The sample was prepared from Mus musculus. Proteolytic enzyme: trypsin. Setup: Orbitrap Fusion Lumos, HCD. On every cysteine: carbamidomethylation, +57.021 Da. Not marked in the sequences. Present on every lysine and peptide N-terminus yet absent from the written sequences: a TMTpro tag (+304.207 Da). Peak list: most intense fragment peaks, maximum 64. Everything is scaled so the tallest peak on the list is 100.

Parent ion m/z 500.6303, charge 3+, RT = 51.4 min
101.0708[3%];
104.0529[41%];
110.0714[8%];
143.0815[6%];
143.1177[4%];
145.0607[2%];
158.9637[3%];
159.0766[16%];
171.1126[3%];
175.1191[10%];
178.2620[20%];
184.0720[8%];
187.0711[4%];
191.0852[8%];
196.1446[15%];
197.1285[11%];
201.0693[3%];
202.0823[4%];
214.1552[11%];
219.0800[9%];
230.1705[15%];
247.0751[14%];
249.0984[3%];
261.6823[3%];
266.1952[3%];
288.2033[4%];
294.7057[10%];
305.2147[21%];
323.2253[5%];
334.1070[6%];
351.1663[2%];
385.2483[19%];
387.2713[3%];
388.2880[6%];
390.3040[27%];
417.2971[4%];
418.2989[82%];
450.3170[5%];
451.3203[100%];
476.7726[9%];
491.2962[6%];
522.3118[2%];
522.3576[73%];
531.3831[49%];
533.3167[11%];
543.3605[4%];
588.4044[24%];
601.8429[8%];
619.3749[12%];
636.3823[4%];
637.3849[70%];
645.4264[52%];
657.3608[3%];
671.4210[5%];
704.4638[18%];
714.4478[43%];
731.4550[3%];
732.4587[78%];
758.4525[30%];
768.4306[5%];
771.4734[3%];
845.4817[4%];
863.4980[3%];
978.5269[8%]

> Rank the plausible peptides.
IIGGSMDAK, 99%

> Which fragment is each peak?
451.3203 (y1) | 522.3576 (y2) | 261.6823 (y2++) | 637.3849 (y3) | 768.4306 (y4) | 418.2989 (b1) | 531.3831 (b2) | 588.4044 (b3) | 645.4264 (b4) | 732.4587 (b5) | 863.4980 (b6) | 978.5269 (b7) | 619.3749 (y3-H2O) | 714.4478 (b5-H2O) | 845.4817 (b6-H2O) | 390.3040 (a1) | 704.4638 (a5) | 143.1177 (int. IG-CO) | 145.0607 (int. GS) | 159.0766 (int. DA-CO) | 171.1126 (int. IG) | 184.0720 (int. GGS-H2O) | 187.0711 (int. DA) | 191.0852 (int. SM-CO) | 201.0693 (int. SM-H2O) | 202.0823 (int. GGS) | 219.0800 (int. SM) | 247.0751 (int. MD) | 334.1070 (int. SMD) | 104.0529 (Imm-M) | 305.2147 (intact tag)

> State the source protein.
Haptoglobin (Hp, Q61646), residues 103 to 111.

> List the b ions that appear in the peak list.
b1, b2, b3, b4, b5, b6 and b7.

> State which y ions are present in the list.
y1, y2, y3 and y4.

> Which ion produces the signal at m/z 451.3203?
What appears at m/z 451.3203 is y1, namely the last residue (K), charge 1+.